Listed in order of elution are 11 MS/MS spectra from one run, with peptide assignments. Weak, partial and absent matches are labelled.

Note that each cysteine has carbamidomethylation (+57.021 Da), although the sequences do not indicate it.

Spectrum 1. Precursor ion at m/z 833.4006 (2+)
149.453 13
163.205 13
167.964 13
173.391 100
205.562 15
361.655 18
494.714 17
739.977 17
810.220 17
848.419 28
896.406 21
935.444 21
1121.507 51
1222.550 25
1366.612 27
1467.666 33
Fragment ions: 848.42 y8, 935.44 y9 +S, 1121.51 y11 +GE, 1222.55 y12 +T, 1366.61 y14 +GS, 1467.67 y15 +T
Best hit: VVTGSTGESGTLSDAER
Reliability: 0.90
Residues the ladder does not order: G4-S5, G7-E8, G10-R17

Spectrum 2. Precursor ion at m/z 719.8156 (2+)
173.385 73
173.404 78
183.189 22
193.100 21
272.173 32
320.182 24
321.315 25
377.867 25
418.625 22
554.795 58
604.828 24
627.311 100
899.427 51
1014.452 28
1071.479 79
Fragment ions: 272.17 y2 +PR, 627.31 y5 +PEQ(deam), 899.43 y8 +SAN, 1014.45 y9 +D, 1071.48 y10 +G, 193.10 a2
Best hit: GYFGDSANPEQ(deam)PR
Reliability: 0.85
Residues the ladder does not order: G1-F3, S6-N8, P9-Q11, P12-R13

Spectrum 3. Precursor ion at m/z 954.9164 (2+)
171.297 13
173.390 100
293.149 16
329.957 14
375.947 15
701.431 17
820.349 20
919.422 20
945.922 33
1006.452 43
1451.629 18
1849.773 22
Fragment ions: 820.35 y8, 919.42 y9 +V, 1006.45 y10 +S, 1451.63 y14, 945.92 precursor-H2O++
Best hit: QLDTGCDISVDDDGSVGR
Reliability: 0.60

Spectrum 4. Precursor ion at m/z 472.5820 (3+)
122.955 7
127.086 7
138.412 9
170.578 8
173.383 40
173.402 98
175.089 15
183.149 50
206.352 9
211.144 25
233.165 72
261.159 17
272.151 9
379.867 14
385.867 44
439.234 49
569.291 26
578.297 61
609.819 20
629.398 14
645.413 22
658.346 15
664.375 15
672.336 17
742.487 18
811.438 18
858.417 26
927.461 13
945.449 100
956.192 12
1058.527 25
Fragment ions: 272.15 y5++, 672.34 y6 +E, 858.42 y7 +W, 945.45 y8 +S, 1058.53 y9 +L, 578.30 y10++ +P, 385.87 y10+++, 261.16 b2 +IF, 439.23 y4-NH3, 569.29 y10-H2O++, 233.17 a2, 183.15 internal PL-CO, 211.14 internal PL
Best hit: IFPLSWESHTAK
Reliability: 0.99
Residues the ladder does not order: I1-F2, S8-K12

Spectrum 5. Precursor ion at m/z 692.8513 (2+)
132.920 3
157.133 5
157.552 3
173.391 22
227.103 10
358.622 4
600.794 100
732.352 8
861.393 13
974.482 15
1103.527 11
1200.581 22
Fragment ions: 732.35 y6, 861.39 y7 +E, 974.48 y8 +I, 1103.53 y9 +E, 1200.58 y10 +P, 600.79 y10++, 157.13 a2, 227.10 internal PE
Best hit: AIPEIEEELADR
Reliability: 0.90
Residues the ladder does not order: A1-I2, E7-R12

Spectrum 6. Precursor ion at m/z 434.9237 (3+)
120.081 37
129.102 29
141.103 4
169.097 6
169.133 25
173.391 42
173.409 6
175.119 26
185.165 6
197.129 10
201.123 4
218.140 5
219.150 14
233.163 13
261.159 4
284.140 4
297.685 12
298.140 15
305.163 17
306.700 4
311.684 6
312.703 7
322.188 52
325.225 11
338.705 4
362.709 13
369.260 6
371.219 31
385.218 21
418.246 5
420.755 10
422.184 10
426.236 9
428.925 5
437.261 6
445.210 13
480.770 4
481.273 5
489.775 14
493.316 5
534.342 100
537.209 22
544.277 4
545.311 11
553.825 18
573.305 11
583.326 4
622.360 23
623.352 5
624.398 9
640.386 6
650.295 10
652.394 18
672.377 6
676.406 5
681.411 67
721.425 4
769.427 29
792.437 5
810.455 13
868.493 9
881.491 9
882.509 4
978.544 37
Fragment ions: 175.12 y1 +R, 322.19 y2 +F, 218.14 y3++ +I, 534.34 y4 +V, 681.41 y5 +F, 810.46 y6 +E, 881.49 y7 +A, 978.54 y8 +P, 489.78 y8++, 553.83 y9++ +K, 197.13 b2 +PV, 325.23 b3 +K, 493.32 b5 +PA, 622.36 b6 +E, 311.68 b6++, 769.43 b7 +F, 385.22 b7++, 868.49 b8 +V, 305.16 y2-NH3, 418.25 y3-NH3, 792.44 y6-H2O, 480.77 y8-H2O++, 545.31 y9-NH3++, 426.24 b8-NH3++, 169.13 a2, 428.93 precursor-H2O+++, 141.10 internal PA-CO, 169.10 internal PA, 261.16 internal IF, 298.14 internal PAE, 445.21 internal PAEF, 544.28 internal PAEFV, 120.08 imm F, 481.27 y8-H2O++ isotope
Best hit: PVKPAEFVIFR
Reliability: 0.99
Residues the ladder does not order: P1-V2

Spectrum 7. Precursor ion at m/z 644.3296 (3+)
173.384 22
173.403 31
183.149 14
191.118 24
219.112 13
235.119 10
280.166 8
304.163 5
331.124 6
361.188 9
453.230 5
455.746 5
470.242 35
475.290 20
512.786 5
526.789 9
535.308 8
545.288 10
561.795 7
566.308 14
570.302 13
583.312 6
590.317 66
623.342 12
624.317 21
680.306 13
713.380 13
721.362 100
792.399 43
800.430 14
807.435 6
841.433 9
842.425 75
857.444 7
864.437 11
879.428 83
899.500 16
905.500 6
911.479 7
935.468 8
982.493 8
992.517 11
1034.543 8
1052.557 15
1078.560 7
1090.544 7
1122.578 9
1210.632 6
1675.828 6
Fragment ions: 475.29 y4, 590.32 y5 +N(deam), 721.36 y6 +M, 361.19 y6++, 792.40 y7 +A, 879.43 y8 +S, 992.52 y9 +L, 545.29 y10++ +P, 219.11 b2 +AF, 453.23 b4 +PH, 566.31 b5 +I, 713.38 b6 +F, 842.43 b7 +Q(deam), 470.24 b8++ +P, 1052.56 b9 +L, 526.79 b9++, 570.30 b10++ +S, 1210.63 b11 +A, 1034.54 b9-H2O, 1122.58 b10-NH3, 561.80 b10-NH3++, 191.12 a2, 235.12 internal PH, 331.12 internal N(deam)SQ, 624.32 internal PHIFQ(deam)
Best hit: AFPHIFQ(deam)PLSAMN(deam)SQIK
Reliability: 0.98
Residues the ladder does not order: A1-F2, P3-H4, S14-K17

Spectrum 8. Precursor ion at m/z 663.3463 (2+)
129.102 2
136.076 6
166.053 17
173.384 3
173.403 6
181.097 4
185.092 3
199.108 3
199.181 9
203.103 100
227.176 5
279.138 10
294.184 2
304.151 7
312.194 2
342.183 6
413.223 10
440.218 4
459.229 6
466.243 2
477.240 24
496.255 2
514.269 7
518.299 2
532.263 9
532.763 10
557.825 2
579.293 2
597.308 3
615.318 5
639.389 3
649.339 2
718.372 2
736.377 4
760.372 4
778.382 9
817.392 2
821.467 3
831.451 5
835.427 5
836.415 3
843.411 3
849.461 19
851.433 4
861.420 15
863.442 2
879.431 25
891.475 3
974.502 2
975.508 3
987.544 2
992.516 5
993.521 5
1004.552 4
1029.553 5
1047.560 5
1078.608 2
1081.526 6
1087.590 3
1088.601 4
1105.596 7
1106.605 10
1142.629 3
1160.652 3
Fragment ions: 166.05 y1 +M(ox), 279.14 y2 +L, 477.24 y4 +PT, 518.30 b4, 649.34 b5 +M, 736.38 b6 +S, 849.46 b7 +I, 1047.56 b9 +PT, 1160.65 b10 +L, 459.23 y4-H2O, 718.37 b6-H2O, 831.45 b7-H2O, 1029.55 b9-H2O, 1142.63 b10-H2O, 821.47 a7, 294.18 internal IPT-H2O, 312.19 internal IPT
Best hit: KFEIMSIPTLM(ox)
Reliability: 0.99
Residues the ladder does not order: K1-I4, P8-T9

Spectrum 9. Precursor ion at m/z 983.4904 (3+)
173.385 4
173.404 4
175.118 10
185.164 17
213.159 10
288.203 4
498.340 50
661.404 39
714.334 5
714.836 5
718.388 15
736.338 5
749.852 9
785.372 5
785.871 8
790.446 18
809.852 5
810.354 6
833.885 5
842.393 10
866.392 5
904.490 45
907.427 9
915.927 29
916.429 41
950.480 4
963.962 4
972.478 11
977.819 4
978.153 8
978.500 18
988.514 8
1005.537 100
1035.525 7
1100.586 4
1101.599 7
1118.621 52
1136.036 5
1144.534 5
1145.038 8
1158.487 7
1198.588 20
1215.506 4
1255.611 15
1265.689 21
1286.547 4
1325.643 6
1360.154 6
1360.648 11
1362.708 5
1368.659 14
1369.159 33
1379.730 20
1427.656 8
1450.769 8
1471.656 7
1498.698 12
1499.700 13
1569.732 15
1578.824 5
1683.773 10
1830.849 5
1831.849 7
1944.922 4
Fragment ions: 175.12 y1 +R, 288.20 y2 +I, 498.34 y4 +PL, 661.40 y5 +Y, 790.45 y6 +E, 904.49 y7 +N, 1005.54 y8 +T, 1118.62 y9 +L, 1265.69 y10 +F, 1379.73 y11 +N, 1450.77 y12 +A, 1578.82 y14 +GA, 1368.66 y24++, 213.16 b2 +VL, 718.39 b6, 978.50 b8 +PY, 1035.53 b9 +G, 1198.59 b10 +Y, 1255.61 b11 +G, 1427.66 b13 +N(deam)G, 714.33 b13++, 1498.70 b14 +A, 749.85 b14++, 1569.73 b15 +A, 785.37 b15++, 1683.77 b16 +N, 842.39 b16++, 1830.85 b17 +F, 915.93 b17++, 1144.53 b21++, 988.51 y8-NH3, 1101.60 y9-NH3, 1362.71 y11-NH3, 1360.15 y24-NH3++, 833.89 b16-NH3++, 963.96 b18-NH3++, 185.16 a2, 977.82 precursor-NH3+++, 714.84 b13++ isotope, 785.87 b15++ isotope, 916.43 b17++ isotope, 978.15 precursor-NH3+++ isotope, 1145.04 b21++ isotope, 1360.65 y24-NH3++ isotope, 1369.16 y24++ isotope, 1499.70 b14 isotope, 1831.85 b17 isotope
Best hit: VLSFDRPYGYGN(deam)GAANFLTNEYPLIR
Reliability: 0.98
Residues the ladder does not order: V1-L2, S3-R6, P7-Y8, P23-L24

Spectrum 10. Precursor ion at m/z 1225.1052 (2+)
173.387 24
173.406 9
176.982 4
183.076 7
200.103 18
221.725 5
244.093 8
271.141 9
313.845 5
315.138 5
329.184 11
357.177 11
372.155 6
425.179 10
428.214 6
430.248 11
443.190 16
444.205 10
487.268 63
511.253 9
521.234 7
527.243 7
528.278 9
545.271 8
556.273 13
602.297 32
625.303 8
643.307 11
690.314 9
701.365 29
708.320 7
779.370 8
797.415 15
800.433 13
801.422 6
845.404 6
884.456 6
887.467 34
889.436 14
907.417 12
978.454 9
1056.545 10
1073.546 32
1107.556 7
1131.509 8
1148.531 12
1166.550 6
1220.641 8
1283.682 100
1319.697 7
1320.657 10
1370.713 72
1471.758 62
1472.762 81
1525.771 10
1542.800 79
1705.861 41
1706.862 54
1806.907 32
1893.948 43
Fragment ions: 430.25 y3 +PWK, 487.27 y4 +G, 602.30 y5 +D, 701.37 y6 +V, 800.43 y7 +V, 887.47 y8 +S, 1073.55 y9 +W, 1283.68 y11 +PI, 1370.71 y12 +S, 1471.76 y13 +T, 1542.80 y14 +A, 1705.86 y15 +Y, 1806.91 y16 +T, 1893.95 y17 +S, 200.10 b2 +AQ, 271.14 b3 +A, 443.19 b5 +GD, 556.27 b6 +L, 643.31 b7 +S, 907.42 b9 +TY, 978.45 b10 +A, 1525.77 y14-NH3, 183.08 b2-NH3, 425.18 b5-H2O, 625.30 b7-H2O, 1148.53 b12-H2O, 528.28 a6, 244.09 internal AGD, 357.18 internal AGDL, 372.16 internal QAGD, 1472.76 y13 isotope, 1706.86 y15 isotope
Best hit: AQAGDLSTYATSPIWSVVDGPWK
Reliability: 0.99
Residues the ladder does not order: A1-Q2, G4-D5, P13-I14, P21-K23

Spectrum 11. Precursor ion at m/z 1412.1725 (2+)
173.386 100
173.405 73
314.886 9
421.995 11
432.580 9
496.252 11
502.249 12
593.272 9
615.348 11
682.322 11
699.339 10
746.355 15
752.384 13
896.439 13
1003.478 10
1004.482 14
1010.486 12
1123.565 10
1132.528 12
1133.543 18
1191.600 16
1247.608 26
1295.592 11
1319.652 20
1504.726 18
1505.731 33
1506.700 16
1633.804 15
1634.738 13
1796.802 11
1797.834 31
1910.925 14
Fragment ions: 502.25 y5, 752.38 y7 +HL, 1133.54 y10 +YAF, 1247.61 y12 +GG, 1504.73 y14 +WA, 1796.80 y16 +YE, 1319.65 y26++, 699.34 b8, 1505.73 b15, 496.25 b6-H2O, 682.32 b8-NH3, 896.44 b11-H2O, 1010.49 b12-NH3
Best hit: ANGSIANASGALYEWAGGYAFHLPTVAD
Reliability: 0.90
Residues the ladder does not order: A1-N2, G3-A8, S9-L12, Y13-E14, Y19-F21, H22-L23, P24-D28

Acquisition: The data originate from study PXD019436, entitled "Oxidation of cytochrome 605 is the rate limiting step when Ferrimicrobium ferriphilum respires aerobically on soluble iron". The sample was obtained from Ferrimicrobium acidiphilum DSM 19497. Sample conditions: run type: fraction series; strain: DSM 19497; material: cells; fraction: basic reverse phase fraction 03. Protease used: trypsin. Instrument: Orbitrap Fusion, HCD.